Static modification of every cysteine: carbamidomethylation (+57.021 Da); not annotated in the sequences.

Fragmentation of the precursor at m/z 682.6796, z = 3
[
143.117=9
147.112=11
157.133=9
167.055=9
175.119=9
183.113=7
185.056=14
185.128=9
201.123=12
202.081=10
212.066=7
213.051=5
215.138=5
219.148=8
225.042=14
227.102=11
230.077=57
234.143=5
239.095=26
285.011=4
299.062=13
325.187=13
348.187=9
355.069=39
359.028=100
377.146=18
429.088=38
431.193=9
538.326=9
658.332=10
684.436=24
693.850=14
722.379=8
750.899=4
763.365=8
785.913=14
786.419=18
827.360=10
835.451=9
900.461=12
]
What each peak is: 147.112 y1 +K; 234.143 y2 +S; 348.187 y3 +N; 900.461 y8; 658.332 y12(2+); 693.850 y13(2+) +A; 785.913 y15(2+) +AL; 835.451 y16(2+) +V; 230.077 b2 +DN; 377.146 b3 +F; 212.066 b2-H2O; 213.051 b2-NH3; 202.081 a2; 786.419 y15(2+) M+1
Putative peptide: DNFVALATGEKGFGYKNSK
P(correct): 0.99
Chemical formula: C92H140N24O29 | Calculated monoisotopic mass: 2045.0218 Da | Explained intensity: 32% | Backbone bonds with an ion: 9 of 18 | Source protein: Peptidyl-prolyl cis-trans isomerase B (PPIB, P23284) | Protein's organism: Homo sapiens | Precursor neutral mass: 2045.017 Da | Order not fixed by the main ion series: D1-N2, A5-L6, T8-K11, G12-K16

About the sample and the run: The sample originates from Homo sapiens. Fragmented by HCD.